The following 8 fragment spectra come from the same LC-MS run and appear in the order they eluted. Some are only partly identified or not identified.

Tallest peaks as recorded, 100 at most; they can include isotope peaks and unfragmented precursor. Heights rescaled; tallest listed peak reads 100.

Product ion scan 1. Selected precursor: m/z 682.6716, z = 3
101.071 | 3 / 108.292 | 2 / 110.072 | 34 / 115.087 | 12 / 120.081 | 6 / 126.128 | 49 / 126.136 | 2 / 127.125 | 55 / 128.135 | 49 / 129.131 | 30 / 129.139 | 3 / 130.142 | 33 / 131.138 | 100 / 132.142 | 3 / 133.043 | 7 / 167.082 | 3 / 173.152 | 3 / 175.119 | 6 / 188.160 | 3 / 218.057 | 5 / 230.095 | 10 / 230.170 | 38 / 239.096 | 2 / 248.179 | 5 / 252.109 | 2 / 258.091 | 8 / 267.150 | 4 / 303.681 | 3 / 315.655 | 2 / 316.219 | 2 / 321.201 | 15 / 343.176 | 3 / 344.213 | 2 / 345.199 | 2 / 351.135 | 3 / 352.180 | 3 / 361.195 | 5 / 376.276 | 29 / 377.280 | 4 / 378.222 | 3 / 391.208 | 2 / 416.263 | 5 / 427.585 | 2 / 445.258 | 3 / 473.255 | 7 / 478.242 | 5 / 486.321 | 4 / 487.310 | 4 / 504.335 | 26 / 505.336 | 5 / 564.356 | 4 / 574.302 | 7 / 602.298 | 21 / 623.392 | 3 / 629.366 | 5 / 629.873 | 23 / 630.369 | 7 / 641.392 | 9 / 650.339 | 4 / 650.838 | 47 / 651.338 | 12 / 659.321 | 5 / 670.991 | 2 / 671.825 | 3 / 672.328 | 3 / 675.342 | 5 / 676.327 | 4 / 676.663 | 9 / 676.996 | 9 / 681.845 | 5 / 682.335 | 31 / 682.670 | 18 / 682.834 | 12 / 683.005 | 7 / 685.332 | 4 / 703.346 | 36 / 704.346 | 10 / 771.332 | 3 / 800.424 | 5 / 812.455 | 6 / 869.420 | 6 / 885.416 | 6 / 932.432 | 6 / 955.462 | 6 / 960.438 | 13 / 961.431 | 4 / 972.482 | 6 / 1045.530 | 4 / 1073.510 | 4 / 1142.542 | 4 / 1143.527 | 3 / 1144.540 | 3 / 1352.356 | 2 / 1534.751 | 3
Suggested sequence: (tmt)-NEETPC(cam)IC(cam)GNHQK(tmt) selected as M+1 (99%)
Fragment assignments:
| m/z | ion |
|---|---|
| 376.276 | y(1) |
| 504.335 | y(2) |
| 641.392 | y(3) |
| 321.201 | y(3)++ |
| 378.222 | y(4)++ |
| 812.455 | y(5) |
| 972.482 | y(6) |
| 671.825 | y(9)++ |
| 344.213 | b(1) |
| 473.255 | b(2) |
| 602.298 | b(3) |
| 703.346 | b(4) |
| 960.438 | b(6) |
| 1073.510 | b(7) |
| 771.332 | b(11)++ |
| 486.321 | y(2)-H2O |
| 487.310 | y(2)-NH3 |
| 955.462 | y(6)-NH3 |
| 685.332 | b(4)-H2O |
| 316.219 | a(1) |
| 445.258 | a(2) |
| 574.302 | a(3) |
| 932.432 | a(6) |
| 676.327 | prec-H2O+++ |
| 676.663 | prec-NH3+++ |
| 682.335 | prec+++ |
| 230.095 | int(PC(cam)-CO) |
| 252.109 | int(NH) |
| 258.091 | int(PC(cam)) |
| 101.071 | immonium Q |
| 110.072 | immonium H |
| 133.043 | immonium C(cam) |
| 230.170 | cleaved tag |
| 126.128 | reporter |
| 126.136 | reporter |
| 127.125 | reporter |
| 128.135 | reporter |
| 129.131 | reporter |
| 129.139 | reporter |
| 130.142 | reporter |
| 131.138 | reporter |
| 132.142 | reporter isotope |
| 377.280 | y(1) isotope |
| 505.336 | y(2) isotope |
| 672.328 | y(9)++ isotope |
| 676.996 | prec-NH3+++ isotope |
| 682.670 | prec+++ isotope |
| 683.005 | prec+++ 2nd isotope |
| 704.346 | b(4) isotope |

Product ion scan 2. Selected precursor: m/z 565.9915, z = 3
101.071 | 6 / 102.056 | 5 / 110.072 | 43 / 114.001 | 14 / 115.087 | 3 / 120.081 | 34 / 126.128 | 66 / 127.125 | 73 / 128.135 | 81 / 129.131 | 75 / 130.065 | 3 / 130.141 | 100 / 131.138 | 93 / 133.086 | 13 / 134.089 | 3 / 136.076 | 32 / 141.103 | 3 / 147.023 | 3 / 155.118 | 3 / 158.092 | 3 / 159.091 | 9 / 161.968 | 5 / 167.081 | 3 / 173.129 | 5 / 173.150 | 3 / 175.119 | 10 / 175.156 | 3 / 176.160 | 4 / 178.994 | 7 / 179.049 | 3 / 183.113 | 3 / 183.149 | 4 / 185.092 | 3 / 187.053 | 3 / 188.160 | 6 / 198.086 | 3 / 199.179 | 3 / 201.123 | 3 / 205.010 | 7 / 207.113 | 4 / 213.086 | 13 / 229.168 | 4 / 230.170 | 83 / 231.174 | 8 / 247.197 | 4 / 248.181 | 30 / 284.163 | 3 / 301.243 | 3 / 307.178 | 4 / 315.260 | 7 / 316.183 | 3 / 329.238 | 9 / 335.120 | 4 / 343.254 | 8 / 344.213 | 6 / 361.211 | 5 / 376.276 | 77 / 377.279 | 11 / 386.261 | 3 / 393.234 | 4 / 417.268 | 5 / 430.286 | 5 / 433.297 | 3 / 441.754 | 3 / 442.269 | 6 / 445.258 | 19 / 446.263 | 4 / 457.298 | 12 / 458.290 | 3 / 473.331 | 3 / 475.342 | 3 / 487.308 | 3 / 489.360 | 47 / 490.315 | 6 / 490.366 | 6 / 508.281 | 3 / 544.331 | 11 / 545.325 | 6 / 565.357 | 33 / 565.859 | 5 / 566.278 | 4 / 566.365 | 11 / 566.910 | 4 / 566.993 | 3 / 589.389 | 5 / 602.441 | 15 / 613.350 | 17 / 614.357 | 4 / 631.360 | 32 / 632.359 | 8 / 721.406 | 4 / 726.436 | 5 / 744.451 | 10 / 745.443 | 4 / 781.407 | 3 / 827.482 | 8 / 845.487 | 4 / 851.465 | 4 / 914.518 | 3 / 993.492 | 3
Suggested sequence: (tmt)-MFTTAPDLVNK(tmt) selected as M+1 (99%)
Fragment assignments:
| m/z | ion |
|---|---|
| 376.276 | y(1) |
| 490.315 | y(2) |
| 589.389 | y(3) |
| 361.211 | b(1) |
| 508.281 | b(2) |
| 781.407 | b(5) |
| 993.492 | b(7) |
| 120.081 | immonium F |
| 230.170 | cleaved tag |
| 126.128 | reporter |
| 127.125 | reporter |
| 128.135 | reporter |
| 129.131 | reporter |
| 130.141 | reporter |
| 131.138 | reporter |
| 231.174 | cleaved tag isotope |
| 377.279 | y(1) isotope |

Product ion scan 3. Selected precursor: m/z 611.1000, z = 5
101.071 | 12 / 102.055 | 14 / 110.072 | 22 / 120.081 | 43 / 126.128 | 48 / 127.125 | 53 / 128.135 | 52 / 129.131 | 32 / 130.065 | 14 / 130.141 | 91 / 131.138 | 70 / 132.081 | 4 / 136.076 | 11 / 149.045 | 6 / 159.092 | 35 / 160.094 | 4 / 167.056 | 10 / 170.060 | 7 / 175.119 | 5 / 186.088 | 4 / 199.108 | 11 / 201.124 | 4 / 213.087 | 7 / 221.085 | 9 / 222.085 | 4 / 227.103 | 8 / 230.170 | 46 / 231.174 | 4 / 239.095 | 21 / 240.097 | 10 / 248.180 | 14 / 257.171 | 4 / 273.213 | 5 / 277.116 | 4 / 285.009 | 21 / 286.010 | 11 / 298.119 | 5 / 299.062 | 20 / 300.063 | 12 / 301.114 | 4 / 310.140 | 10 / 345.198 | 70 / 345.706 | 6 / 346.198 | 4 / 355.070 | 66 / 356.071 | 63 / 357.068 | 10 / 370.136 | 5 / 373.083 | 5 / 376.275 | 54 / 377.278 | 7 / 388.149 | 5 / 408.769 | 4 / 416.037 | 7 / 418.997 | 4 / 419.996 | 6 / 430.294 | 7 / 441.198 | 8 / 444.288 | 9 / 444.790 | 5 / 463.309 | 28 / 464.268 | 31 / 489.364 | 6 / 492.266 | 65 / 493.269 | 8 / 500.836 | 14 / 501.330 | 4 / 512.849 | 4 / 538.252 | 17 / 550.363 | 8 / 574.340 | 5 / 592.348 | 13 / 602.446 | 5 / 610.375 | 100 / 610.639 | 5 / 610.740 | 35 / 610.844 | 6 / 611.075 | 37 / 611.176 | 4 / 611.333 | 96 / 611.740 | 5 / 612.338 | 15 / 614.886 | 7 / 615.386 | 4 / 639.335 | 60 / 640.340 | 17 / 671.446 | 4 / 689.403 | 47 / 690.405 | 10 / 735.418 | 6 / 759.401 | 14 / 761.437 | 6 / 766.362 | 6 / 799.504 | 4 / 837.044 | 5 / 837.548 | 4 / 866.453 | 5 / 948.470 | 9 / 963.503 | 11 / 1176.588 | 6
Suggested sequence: (tmt)-DFFPPDIDVEWQSN(deam)GQQEPESK(tmt) (75%)
Fragment assignments:
| m/z | ion |
|---|---|
| 376.275 | y(1) |
| 463.309 | y(2) |
| 592.348 | y(3) |
| 689.403 | y(4) |
| 512.849 | y(20)^5 |
| 345.198 | b(1) |
| 492.266 | b(2) |
| 639.335 | b(3) |
| 948.470 | b(6) |
| 1176.588 | b(8) |
| 574.340 | y(3)-H2O |
| 464.268 | a(2) |
| 186.088 | int(GQ) |
| 199.108 | int(EP-CO) |
| 213.087 | int(PD) |
| 227.103 | int(EP) |
| 301.114 | int(N(deam)GQ) |
| 310.140 | int(PPD) |
| 388.149 | int(QSN(deam)G) |
| 441.198 | int(PDID) |
| 538.252 | int(PPDID) |
| 101.071 | immonium Q |
| 102.055 | immonium E |
| 120.081 | immonium F |
| 159.092 | immonium W |
| 230.170 | cleaved tag |
| 126.128 | reporter |
| 127.125 | reporter |
| 128.135 | reporter |
| 129.131 | reporter |
| 130.141 | reporter |
| 131.138 | reporter |
| 160.094 | immonium W isotope |
| 231.174 | cleaved tag isotope |
| 346.198 | b(1) isotope |
| 377.278 | y(1) isotope |
| 493.269 | b(2) isotope |
| 640.340 | b(3) isotope |
| 690.405 | y(4) isotope |

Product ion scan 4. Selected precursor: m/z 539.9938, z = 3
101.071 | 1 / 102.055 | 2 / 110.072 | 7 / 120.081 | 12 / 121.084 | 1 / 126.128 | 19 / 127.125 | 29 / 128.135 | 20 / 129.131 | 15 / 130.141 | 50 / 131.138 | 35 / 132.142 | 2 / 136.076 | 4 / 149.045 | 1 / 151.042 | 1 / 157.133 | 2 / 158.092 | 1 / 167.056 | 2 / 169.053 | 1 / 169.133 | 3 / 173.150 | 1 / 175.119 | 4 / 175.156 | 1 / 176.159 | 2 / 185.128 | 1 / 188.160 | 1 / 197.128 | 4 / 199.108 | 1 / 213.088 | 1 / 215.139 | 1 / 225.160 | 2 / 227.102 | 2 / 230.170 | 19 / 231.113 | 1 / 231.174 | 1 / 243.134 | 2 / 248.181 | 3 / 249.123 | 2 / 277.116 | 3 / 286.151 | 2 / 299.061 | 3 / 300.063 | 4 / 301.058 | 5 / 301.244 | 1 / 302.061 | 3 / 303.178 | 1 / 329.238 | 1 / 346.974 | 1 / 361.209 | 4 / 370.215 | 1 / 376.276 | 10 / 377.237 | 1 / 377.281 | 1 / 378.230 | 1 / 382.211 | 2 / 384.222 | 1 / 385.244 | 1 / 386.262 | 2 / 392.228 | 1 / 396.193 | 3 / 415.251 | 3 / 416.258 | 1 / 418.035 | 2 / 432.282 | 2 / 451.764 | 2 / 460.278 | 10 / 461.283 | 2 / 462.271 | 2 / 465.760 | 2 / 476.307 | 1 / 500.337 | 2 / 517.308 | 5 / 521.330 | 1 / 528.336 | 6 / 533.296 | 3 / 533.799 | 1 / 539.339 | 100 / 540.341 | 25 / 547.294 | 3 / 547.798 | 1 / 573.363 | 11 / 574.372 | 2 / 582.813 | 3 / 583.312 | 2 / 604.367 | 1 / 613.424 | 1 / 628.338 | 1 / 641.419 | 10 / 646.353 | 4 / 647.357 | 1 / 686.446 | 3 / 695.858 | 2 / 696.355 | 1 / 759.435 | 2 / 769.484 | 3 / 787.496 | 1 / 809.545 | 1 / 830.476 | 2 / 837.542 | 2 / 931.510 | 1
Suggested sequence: (tmt)-MVIITALETIQR selected as M+1 (99%)
Fragment assignments:
| m/z | ion |
|---|---|
| 175.119 | y(1) |
| 303.178 | y(2) |
| 517.308 | y(4) |
| 646.353 | y(5) |
| 759.435 | y(6) |
| 830.476 | y(7) |
| 931.510 | y(8) |
| 361.209 | b(1) |
| 460.278 | b(2) |
| 573.363 | b(3) |
| 686.446 | b(4) |
| 787.496 | b(5) |
| 158.092 | y(1)-NH3 |
| 286.151 | y(2)-NH3 |
| 628.338 | y(5)-H2O |
| 769.484 | b(5)-H2O |
| 432.282 | a(2) |
| 101.071 | immonium Q |
| 102.055 | immonium E |
| 230.170 | cleaved tag |
| 126.128 | reporter |
| 127.125 | reporter |
| 128.135 | reporter |
| 129.131 | reporter |
| 130.141 | reporter |
| 131.138 | reporter |
| 132.142 | reporter isotope |
| 231.174 | cleaved tag isotope |
| 461.283 | b(2) isotope |
| 574.372 | b(3) isotope |
| 647.357 | y(5) isotope |

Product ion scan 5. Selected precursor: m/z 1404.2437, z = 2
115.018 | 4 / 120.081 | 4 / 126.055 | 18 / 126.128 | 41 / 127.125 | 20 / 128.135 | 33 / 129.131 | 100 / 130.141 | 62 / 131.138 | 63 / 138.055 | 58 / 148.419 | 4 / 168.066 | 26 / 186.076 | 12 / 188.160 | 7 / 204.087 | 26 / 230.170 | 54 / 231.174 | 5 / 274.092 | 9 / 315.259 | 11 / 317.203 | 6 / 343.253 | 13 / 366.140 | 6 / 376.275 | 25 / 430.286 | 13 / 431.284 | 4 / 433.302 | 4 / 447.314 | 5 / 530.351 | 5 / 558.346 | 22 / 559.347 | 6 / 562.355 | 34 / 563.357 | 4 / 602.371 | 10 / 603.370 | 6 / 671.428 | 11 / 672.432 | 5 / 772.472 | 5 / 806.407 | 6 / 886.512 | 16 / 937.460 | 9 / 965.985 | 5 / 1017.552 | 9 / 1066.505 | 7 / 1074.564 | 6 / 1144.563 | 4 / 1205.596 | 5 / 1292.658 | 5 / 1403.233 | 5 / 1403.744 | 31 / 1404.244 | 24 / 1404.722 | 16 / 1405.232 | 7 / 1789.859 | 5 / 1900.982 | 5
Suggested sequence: (tmt)-ISQLTNMGPTELLIEMEDWK(tmt) selected as M+1 (99%)
Fragment assignments:
| m/z | ion |
|---|---|
| 376.275 | y(1) |
| 562.355 | y(2) |
| 806.407 | y(4) |
| 937.460 | y(5) |
| 1066.505 | y(6) |
| 1292.658 | y(8) |
| 343.253 | b(1) |
| 430.286 | b(2) |
| 558.346 | b(3) |
| 671.428 | b(4) |
| 772.472 | b(5) |
| 886.512 | b(6) |
| 1017.552 | b(7) |
| 1074.564 | b(8) |
| 315.259 | a(1) |
| 530.351 | a(3) |
| 1403.744 | prec++ |
| 230.170 | cleaved tag |
| 126.128 | reporter |
| 127.125 | reporter |
| 128.135 | reporter |
| 129.131 | reporter |
| 130.141 | reporter |
| 131.138 | reporter |
| 231.174 | cleaved tag isotope |
| 559.347 | b(3) isotope |
| 563.357 | y(2) isotope |
| 672.432 | b(4) isotope |
| 1404.244 | prec++ isotope |

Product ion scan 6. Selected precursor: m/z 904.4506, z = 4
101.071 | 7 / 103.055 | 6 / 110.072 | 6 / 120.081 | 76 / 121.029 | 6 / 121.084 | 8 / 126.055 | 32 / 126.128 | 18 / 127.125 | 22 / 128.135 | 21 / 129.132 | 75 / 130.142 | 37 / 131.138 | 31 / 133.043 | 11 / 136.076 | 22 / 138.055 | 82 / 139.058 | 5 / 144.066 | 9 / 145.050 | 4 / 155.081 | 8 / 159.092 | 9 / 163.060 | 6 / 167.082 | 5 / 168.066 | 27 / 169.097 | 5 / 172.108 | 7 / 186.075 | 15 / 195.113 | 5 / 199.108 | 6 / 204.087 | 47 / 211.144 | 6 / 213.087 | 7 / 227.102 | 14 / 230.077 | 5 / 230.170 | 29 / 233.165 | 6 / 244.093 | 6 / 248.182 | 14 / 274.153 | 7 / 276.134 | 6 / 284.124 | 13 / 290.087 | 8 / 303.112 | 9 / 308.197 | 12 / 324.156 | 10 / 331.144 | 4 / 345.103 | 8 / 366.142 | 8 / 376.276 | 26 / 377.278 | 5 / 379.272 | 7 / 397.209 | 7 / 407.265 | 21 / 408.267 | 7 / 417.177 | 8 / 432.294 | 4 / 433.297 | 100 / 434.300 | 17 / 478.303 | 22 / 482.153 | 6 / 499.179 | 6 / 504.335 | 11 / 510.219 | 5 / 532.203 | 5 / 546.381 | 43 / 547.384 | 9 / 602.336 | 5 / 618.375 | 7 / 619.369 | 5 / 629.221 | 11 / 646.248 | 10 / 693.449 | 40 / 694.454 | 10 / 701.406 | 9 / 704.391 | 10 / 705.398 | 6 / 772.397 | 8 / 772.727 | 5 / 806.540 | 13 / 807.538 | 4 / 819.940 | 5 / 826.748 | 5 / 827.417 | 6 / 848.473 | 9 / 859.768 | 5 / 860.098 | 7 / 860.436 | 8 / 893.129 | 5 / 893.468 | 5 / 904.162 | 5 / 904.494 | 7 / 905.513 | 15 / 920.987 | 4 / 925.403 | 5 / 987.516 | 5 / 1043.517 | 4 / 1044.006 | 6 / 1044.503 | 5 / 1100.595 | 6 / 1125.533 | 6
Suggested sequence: DDNPGFPPLVAPEPDALC(cam)AAFQDNEQLFLGK(tmt) (90%)
Fragment assignments:
| m/z | ion |
|---|---|
| 376.276 | y(1) |
| 433.297 | y(2) |
| 546.381 | y(3) |
| 693.449 | y(4) |
| 806.540 | y(5) |
| 819.940 | y(12)++ |
| 345.103 | b(3) |
| 499.179 | b(5) |
| 646.248 | b(6) |
| 482.153 | b(5)-NH3 |
| 629.221 | b(6)-NH3 |
| 284.124 | int(PDA) |
| 303.112 | int(C(cam)AA) |
| 308.197 | int(PPL) |
| 324.156 | int(PEP) |
| 397.209 | int(VAPE) |
| 407.265 | int(PPLV) |
| 478.303 | int(PPLVA) |
| 510.219 | int(PEPDA) |
| 101.071 | immonium Q |
| 120.081 | immonium F |
| 133.043 | immonium C(cam) |
| 230.170 | cleaved tag |
| 126.128 | reporter |
| 127.125 | reporter |
| 128.135 | reporter |
| 129.132 | reporter |
| 130.142 | reporter |
| 131.138 | reporter |
| 121.084 | immonium F isotope |
| 377.278 | y(1) isotope |
| 408.267 | int(PPLV) isotope |
| 434.300 | y(2) isotope |
| 547.384 | y(3) isotope |
| 694.454 | y(4) isotope |
| 807.538 | y(5) isotope |

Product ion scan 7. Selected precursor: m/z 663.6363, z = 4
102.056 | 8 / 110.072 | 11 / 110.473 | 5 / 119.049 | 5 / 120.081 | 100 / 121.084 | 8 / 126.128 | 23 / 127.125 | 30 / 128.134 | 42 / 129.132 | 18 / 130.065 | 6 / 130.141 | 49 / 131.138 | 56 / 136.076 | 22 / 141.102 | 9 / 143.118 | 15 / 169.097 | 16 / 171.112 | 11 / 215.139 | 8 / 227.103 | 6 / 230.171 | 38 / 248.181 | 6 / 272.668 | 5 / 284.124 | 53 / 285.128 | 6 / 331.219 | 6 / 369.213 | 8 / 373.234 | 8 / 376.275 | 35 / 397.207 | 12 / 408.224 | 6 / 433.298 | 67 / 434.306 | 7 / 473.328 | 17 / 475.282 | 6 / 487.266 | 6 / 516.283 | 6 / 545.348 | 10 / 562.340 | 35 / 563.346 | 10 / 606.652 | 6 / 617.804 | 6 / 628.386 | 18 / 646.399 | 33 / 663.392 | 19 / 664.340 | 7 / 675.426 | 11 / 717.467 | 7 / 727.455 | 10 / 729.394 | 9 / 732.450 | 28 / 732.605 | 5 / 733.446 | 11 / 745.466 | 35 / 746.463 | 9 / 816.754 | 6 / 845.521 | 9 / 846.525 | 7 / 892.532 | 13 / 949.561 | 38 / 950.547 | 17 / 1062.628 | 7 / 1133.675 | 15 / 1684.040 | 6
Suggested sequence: (tmt)-TTLTVFGLAPADLFEIGLEGK(tmt) selected as M+1 (99%)
Fragment assignments:
| m/z | ion |
|---|---|
| 376.275 | y(1) |
| 433.298 | y(2) |
| 562.340 | y(3) |
| 675.426 | y(4) |
| 732.450 | y(5) |
| 845.521 | y(6) |
| 331.219 | b(1) |
| 545.348 | b(3) |
| 646.399 | b(4) |
| 745.466 | b(5) |
| 892.532 | b(6) |
| 949.561 | b(7) |
| 1062.628 | b(8) |
| 1133.675 | b(9) |
| 272.668 | y(3)-H2O++ |
| 628.386 | b(4)-H2O |
| 727.455 | b(5)-H2O |
| 717.467 | a(5) |
| 141.102 | int(AP-CO) |
| 143.118 | int(GL-CO) |
| 169.097 | int(AP) |
| 171.112 | int(GL) |
| 215.139 | int(TL) |
| 284.124 | int(PAD) |
| 397.207 | int(PADL) |
| 102.056 | immonium E |
| 120.081 | immonium F |
| 230.171 | cleaved tag |
| 126.128 | reporter |
| 127.125 | reporter |
| 128.134 | reporter |
| 129.132 | reporter |
| 130.141 | reporter |
| 131.138 | reporter |
| 121.084 | immonium F isotope |
| 285.128 | int(PAD) isotope |
| 563.346 | y(3) isotope |
| 746.463 | b(5) isotope |
| 846.525 | y(6) isotope |

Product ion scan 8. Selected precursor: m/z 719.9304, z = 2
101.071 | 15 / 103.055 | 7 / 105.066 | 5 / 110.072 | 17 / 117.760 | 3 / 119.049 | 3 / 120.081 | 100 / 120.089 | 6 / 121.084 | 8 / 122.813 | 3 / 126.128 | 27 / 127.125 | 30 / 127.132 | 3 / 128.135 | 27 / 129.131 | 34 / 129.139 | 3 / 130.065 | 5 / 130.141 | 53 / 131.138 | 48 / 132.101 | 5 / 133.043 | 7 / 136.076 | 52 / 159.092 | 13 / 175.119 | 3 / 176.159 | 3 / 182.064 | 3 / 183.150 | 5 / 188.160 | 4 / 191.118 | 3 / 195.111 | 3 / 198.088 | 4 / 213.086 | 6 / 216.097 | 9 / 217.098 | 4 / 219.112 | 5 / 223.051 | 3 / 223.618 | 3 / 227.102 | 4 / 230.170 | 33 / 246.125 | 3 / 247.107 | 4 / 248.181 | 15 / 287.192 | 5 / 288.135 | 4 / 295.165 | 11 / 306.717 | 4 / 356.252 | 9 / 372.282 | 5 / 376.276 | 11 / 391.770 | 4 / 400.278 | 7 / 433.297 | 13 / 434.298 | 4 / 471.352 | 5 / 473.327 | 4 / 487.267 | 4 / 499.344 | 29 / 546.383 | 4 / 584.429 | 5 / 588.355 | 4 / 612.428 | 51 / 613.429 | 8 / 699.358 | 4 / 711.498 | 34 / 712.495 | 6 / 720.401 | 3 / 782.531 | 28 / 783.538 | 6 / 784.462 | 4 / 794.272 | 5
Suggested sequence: (tmt)-GLVLVAFSQYL (99%)
Fragment assignments:
| m/z | ion |
|---|---|
| 132.101 | y(1) |
| 295.165 | y(2) |
| 287.192 | b(1) |
| 400.278 | b(2) |
| 499.344 | b(3) |
| 612.428 | b(4) |
| 711.498 | b(5) |
| 782.531 | b(6) |
| 372.282 | a(2) |
| 471.352 | a(3) |
| 584.429 | a(4) |
| 191.118 | int(AF-CO) |
| 198.088 | int(SQ-H2O) |
| 216.097 | int(SQ) |
| 219.112 | int(AF) |
| 101.071 | immonium Q |
| 120.081 | immonium F |
| 136.076 | immonium Y |
| 230.170 | cleaved tag |
| 126.128 | reporter |
| 127.125 | reporter |
| 127.132 | reporter |
| 128.135 | reporter |
| 129.131 | reporter |
| 129.139 | reporter |
| 130.141 | reporter |
| 131.138 | reporter |
| 121.084 | immonium F isotope |
| 613.429 | b(4) isotope |
| 712.495 | b(5) isotope |
| 783.538 | b(6) isotope |

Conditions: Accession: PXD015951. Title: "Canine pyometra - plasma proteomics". Species of origin: Canis lupus familiaris. Experimental condition: material: blood plasma. Proteins were cut into peptides with trypsin. Mass spectrometer used: Q Exactive Plus.